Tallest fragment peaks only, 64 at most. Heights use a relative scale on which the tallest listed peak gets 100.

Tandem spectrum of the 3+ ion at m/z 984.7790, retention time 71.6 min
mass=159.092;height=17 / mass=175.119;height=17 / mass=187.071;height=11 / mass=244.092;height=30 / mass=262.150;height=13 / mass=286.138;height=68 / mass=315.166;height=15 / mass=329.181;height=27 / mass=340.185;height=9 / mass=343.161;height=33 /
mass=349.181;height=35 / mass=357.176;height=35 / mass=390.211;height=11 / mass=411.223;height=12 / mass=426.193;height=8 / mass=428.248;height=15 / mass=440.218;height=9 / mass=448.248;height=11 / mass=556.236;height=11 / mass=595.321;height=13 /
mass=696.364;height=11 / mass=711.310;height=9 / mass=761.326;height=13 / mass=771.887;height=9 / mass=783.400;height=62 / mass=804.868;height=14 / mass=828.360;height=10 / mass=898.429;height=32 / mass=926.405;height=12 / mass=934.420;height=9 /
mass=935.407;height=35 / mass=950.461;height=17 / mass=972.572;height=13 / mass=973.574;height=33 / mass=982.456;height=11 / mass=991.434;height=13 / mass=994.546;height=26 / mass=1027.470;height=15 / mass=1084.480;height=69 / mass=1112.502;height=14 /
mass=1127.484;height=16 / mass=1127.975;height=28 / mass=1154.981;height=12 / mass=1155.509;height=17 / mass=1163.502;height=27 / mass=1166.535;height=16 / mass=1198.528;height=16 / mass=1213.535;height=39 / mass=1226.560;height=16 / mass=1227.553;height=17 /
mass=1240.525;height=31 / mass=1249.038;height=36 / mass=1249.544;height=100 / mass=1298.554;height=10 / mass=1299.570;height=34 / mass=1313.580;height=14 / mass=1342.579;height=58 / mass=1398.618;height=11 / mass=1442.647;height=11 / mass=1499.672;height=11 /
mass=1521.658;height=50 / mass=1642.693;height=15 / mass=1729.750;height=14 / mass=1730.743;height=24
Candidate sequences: {"IGDAVTAASWNHSSNVEEGEDSTFVSSR": "99%"}
Modifications: none | Molecular formula: C123H186N36O49 | Mass error: -0.6 ppm | Explained intensity: 59% | Bonds covered: 19 of 27 | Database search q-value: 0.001 | Protein's organism: Rattus norvegicus
Fragment annotation: {"imm. W": 159.09, "y1": 175.12, "internal DA": 187.07, "internal GDA": 244.09, "y2": 262.15, "b3": 286.14, "a4": 329.18, "internal NVE": 343.16, "y3": 349.18, "b4": 357.18, "y4": 448.25, "y5": 595.32, "y6": 696.36, "y7": 783.40, "y8": 898.43, "b18-NH3(2+)": 926.41, "y9": 1027.47, "y10": 1084.48, "y20(2+)": 1127.48, "y22(2+)": 1198.53, "y11": 1213.54, "y23-NH3(2+)": 1240.53, "y23(2+)": 1249.04, "y23(2+) M+1": 1249.54, "y12": 1342.58, "y15": 1642.69, "y16": 1729.75, "y16 M+1": 1730.74}

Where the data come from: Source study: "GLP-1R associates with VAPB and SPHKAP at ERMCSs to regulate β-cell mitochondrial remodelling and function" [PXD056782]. The biological material was derived from Rattus norvegicus. The study asks how the activated GLP-1 receptor in pancreatic beta cells links to mitochondrial remodelling. Anti-FLAG co-immunoprecipitates from rat INS-1 832/3 cells stably expressing SNAP/FLAG-tagged human GLP-1R were analysed by label-free LC-MS/MS to define receptor interactors under vehicle versus brief agonist stimulation. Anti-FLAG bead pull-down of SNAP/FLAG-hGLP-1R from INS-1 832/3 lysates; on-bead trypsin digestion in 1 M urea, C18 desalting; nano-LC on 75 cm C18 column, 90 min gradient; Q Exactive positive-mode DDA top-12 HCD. Sample conditions: material: beta cell line (insulinoma cells); extract: anti-FLAG co-immunoprecipitate, on-bead tryptic digest. Digestion protease: trypsin. For these measurements the instrument was Q Exactive and fragmentation was done by HCD.